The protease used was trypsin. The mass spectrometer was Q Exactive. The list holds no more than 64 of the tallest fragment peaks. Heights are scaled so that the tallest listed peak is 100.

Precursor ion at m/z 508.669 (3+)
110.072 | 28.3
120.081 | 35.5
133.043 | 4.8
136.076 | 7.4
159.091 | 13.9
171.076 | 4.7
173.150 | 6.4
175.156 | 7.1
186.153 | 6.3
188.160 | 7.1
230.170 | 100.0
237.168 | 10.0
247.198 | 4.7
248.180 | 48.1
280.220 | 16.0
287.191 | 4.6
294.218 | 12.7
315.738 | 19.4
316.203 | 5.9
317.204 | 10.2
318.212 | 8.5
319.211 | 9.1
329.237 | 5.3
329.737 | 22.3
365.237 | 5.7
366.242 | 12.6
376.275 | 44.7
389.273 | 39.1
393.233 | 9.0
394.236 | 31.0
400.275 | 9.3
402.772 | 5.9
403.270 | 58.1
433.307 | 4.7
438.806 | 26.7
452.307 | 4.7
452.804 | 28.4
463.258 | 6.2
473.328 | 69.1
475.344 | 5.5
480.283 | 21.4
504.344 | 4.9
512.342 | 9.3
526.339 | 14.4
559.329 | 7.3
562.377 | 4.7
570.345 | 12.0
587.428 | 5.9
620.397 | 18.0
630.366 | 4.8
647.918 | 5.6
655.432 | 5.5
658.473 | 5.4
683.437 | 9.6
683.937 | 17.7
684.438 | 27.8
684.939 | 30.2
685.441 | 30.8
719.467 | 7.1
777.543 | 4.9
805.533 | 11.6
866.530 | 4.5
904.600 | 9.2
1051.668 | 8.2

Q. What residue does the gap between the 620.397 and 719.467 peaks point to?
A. The residue matching the gap of 99.070 is valine (V), residue mass 99.068.

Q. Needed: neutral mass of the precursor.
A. 1522.985 Da; that is (m/z − 1.00728) times 3.

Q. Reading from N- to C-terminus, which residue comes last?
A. The residue is lysine (K).

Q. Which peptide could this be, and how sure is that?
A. (tmt)-K(tmt)AFVFPK(tmt)
Confidence: 0.99

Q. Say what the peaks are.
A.
376.28	y1
473.33	y2
237.17	y2 2+
620.40	y3
719.47	y4
866.53	y5
587.43	b1
294.22	b1 2+
329.74	b2 2+
805.53	b3
403.27	b3 2+
904.60	b4
452.80	b4 2+
1051.67	b5
526.34	b5 2+
777.54	a3
120.08	imm(F)
230.17	tag ion